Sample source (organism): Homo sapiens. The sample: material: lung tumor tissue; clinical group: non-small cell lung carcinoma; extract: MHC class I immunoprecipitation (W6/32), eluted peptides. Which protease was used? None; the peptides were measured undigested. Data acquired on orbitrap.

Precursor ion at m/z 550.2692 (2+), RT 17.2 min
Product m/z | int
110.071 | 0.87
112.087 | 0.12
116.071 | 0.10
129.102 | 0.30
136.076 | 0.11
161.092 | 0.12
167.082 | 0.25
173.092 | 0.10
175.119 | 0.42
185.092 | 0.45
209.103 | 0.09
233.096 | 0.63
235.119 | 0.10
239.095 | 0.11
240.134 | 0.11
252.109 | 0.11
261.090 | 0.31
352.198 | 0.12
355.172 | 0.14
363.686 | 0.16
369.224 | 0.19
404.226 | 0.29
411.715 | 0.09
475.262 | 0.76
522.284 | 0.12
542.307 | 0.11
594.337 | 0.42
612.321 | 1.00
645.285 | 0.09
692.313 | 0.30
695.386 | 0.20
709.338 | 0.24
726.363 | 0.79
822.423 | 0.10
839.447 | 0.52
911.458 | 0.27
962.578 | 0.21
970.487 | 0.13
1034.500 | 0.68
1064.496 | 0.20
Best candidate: EMLNHATQR
Reliability: almost certain, 99%
Modifications: none | Chemical formula: C44H74N16O15S | Monoisotopic mass: 1098.5240 Da | Mass error: -0.2 ppm | Share of listed intensity explained: 60% | Backbone bonds with an ion: 7 of 8 | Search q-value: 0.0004 | Protein match: SH3 domain-binding protein 5 (SH3BP5, O60239) | Organism: Homo sapiens
Ion assignments:
y1+	175.119
y3+	404.226
y4+	475.262
y5+	612.321
y6+	726.363
y6++	363.686
y7+	839.447
y8+	970.487
b2+	261.090
y6-NH3+	709.338
y6-NH3++	355.172
y7-NH3+	822.423
y7-NH3++	411.715
a2+	233.096
internal AT	173.092
internal HA	209.103
internal NH	252.109
Imm-H	110.071
Imm-R-NH3	112.087